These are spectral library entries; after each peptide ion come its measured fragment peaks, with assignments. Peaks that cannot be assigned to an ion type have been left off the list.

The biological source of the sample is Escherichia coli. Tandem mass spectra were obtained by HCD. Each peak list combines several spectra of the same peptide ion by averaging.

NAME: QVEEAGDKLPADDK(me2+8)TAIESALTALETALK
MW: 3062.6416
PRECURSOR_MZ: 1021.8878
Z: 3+
mass	intensity	ion
215.139	3	internal-LT
260.197	3	y2
330.165	2	internal-IES
331.234	3	y3
432.282	7	y4
561.325	7	y5
674.411	11	y6
680.392	2	y13++
745.446	15	y7
757.426	2	y15-H2O++
846.493	31	y8
959.577	24	y9
1030.614	13	y10
1099.635	2	y11-H2O
1117.646	29	y11
1228.675	3	y12-H2O
1246.689	24	y12
1359.771	5	y13
1531.858	100	y15
//
Certainty: confident

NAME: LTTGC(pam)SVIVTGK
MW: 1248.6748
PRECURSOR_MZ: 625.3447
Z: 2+
mass	intensity	ion
129.102	61	y1-H2O
130.086	46	y1-NH3
147.113	65	y1
159.076	22	internal-TG
187.144	87	a2
197.128	59	b2-H2O
204.134	60	y2
215.139	59	b2
298.175	20	b3-H2O
305.181	100	y3
404.250	64	y4
509.272	19	y10-H2O++
517.333	47	y5
616.403	20	y6
703.435	60	y7
877.478	28	y8
934.497	67	y9
1035.549	56	y10
//
Certainty: confident

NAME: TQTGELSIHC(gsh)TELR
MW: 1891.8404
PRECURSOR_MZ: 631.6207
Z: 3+
mass	intensity	ion
159.077	14	internal-TG
175.119	25	y1
187.071	17	internal-GE
202.119	13	a2
212.103	15	b2-H2O
213.087	14	b2-NH3
230.114	100	b2
288.119	38	internal-TGE
288.203	56	y2
532.218	16	y6++
688.819	30	y9++
781.851	30	y11++
823.369	34	y12-H2O++
832.374	72	y12++
926.369	28	y5
1063.428	51	y6
1176.516	16	y7
1263.548	25	y8
//
Certainty: confident